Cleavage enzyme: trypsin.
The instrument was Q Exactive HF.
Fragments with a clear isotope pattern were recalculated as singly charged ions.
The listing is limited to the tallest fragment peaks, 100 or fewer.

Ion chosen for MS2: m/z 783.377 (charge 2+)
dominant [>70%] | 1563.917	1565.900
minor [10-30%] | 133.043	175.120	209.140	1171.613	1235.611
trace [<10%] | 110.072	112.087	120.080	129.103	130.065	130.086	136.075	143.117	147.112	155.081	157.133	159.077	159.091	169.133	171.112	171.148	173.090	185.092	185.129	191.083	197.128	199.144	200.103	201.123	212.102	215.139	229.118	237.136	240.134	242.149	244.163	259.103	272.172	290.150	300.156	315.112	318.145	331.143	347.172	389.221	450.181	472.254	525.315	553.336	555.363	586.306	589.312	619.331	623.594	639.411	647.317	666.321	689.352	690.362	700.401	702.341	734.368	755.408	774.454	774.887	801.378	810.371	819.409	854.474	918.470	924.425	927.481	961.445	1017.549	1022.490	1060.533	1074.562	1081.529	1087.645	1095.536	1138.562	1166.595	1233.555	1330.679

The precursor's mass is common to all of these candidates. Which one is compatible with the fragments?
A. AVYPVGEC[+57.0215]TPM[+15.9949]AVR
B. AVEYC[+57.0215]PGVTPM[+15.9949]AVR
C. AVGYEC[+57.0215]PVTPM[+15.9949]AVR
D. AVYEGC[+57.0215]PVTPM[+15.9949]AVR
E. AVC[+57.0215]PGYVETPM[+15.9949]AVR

The answer is E. Matched b and y ions: 4 for A, 6 for B, 4 for C, 4 for D and 10 for E.

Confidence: 0.99
Ions assigned: 112.09 is Imm-R-NH3, 133.04 is Imm-C(cam), 136.08 is Imm-Y, 143.12 is a2, 171.11 is b2, 175.12 is y1, 331.14 is b3, 525.32 is y5-CH4SO, 589.31 is y5, 690.36 is y6, 755.41 is y7-CH4SO, 801.38 is y7-H2O, 819.41 is y7, 854.47 is y8-CH4SO, 918.47 is y8, 1074.56 is y10-CH4SO, 1081.53 is y9, 1138.56 is y10, 1171.61 is y11-CH4SO, 1235.61 is y11